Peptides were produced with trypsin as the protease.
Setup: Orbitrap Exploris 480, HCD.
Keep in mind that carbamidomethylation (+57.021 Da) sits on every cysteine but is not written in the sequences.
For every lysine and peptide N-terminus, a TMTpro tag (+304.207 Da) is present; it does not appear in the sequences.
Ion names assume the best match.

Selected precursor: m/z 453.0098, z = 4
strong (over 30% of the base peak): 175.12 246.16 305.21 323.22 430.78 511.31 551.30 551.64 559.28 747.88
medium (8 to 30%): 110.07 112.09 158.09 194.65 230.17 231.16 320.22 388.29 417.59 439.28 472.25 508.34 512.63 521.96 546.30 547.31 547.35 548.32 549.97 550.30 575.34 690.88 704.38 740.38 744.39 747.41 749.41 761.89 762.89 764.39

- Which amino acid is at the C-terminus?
  Arginine, i.e. R.

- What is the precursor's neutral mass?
  (m/z − 1.00728) × 4 = 1808.010 Da.

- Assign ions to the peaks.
  112.09 [R-NH3 immonium]; 158.09 [y1-NH3]; 175.12 [y1]; 231.16 [b1 2+]; 246.16 [y2]; 305.21 [intact tag]; 417.59 [b6 3+]; 472.25 [y4]; 521.96 [b9 3+]; 547.35 [int GKG]; 559.28 [y5]

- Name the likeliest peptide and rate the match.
  RQGKGDSPEAR
Confidence: confident
Could also be: none in contention